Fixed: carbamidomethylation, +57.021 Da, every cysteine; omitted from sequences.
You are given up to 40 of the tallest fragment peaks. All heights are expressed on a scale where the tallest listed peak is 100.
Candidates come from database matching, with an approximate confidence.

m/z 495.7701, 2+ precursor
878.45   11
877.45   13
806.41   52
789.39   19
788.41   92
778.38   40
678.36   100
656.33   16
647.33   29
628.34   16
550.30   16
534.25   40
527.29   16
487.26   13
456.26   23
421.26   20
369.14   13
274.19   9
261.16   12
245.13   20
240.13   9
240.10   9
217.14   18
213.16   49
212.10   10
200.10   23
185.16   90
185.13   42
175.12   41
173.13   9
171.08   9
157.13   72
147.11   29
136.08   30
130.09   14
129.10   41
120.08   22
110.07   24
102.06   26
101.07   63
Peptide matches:
1. LAQGAEFVR 0.99
Modifications: none
Elemental formula: C44H71N13O13
Explained intensity: 52%
Organism: Danio rerio
Measured neutral mass: 989.526 Da
Fragment annotation:
175.12,y1
274.19,y2
421.26,y3
550.30,y4
678.36,y6
806.41,y7
877.45,y8
185.13,b2
788.41,y7-H2O
789.39,y7-NH3
157.13,a2
487.26,parent-NH3^2+
200.10,internal AQ
101.07,imm Q
102.06,imm E
120.08,imm F

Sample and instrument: Source organism: Danio rerio. Protease: trypsin. Instrument used: Q Exactive. Multiply charged fragments may be listed at their singly charged m/z, since the data were charge-deconvoluted.